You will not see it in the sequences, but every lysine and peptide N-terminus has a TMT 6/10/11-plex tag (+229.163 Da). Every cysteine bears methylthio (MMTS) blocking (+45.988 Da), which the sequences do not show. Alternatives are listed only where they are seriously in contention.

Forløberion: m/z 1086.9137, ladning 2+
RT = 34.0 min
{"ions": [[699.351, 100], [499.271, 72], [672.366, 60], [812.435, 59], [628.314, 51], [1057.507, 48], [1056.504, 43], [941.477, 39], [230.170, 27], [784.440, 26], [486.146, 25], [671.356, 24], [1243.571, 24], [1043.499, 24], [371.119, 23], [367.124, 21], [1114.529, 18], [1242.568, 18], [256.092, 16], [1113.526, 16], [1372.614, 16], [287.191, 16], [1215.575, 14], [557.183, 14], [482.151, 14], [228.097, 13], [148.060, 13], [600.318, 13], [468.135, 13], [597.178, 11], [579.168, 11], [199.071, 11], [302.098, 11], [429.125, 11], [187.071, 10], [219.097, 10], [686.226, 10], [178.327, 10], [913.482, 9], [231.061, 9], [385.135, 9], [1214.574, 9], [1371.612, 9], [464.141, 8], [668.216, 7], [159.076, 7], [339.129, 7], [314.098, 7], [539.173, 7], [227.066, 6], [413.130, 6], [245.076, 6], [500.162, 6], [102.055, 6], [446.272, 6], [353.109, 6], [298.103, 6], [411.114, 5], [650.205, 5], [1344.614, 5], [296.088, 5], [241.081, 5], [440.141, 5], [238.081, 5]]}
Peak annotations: Imm-E = 102.055, y1 = 148.060, y2 = 219.097, intact tag = 230.170, b1 = 287.191, internal EDG = 302.098, b3 = 499.271, a4 = 600.318, b4 = 628.314, a5 = 671.356, b5 = 699.351, a6 = 784.440, b6 = 812.435, a7 = 913.482, b7 = 941.477, b8 = 1056.504, b8 iso1 = 1057.507, b9 = 1113.526, b9 iso1 = 1114.529, a10 = 1214.574, b10 = 1242.568, b10 iso1 = 1243.571, b11 = 1371.612
Matches:
#1 GPDEAIEDGEEGS[Phospho]EDDAE - 99%
PTMs: phosphorylation on S13
Mass error: +1.0 ppm
Bonds covered: 12 of 17
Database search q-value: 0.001
Observed mass: 2171.813 Da

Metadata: Material from Mus musculus was analysed. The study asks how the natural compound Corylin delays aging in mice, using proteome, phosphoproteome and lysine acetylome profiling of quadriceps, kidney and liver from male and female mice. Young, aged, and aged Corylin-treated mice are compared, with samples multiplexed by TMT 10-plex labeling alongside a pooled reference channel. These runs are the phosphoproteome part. Sample conditions: strain: C57BL/6J; material: quadriceps muscle; extract: TiO2 phosphopeptide enrichment (acetyl-lysine flow-through); sex: male; mixed groups: young, aged, aged + Corylin, pooled reference. Cleaved with trypsin. Spectra from Orbitrap Fusion Lumos.